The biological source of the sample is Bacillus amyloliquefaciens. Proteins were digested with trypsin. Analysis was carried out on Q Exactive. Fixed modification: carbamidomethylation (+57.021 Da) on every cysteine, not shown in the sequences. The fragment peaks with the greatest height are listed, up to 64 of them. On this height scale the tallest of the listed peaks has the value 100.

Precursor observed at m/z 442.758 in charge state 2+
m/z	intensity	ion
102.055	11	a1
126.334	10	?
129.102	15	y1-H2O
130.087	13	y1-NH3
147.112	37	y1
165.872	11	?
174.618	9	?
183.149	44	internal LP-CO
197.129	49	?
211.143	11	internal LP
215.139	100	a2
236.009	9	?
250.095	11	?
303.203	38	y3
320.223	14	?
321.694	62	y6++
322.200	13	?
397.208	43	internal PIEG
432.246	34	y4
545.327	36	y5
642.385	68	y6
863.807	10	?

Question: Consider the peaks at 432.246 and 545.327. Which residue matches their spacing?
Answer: Here the gap is 113.081, a match for leucine or isoleucine (L/I) with its residue mass of 113.084.

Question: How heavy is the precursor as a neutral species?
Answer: 883.501 Da, found by subtracting 1.00728 from the m/z and multiplying the difference by 2.

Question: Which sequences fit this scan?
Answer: ELPIEGVK [99%]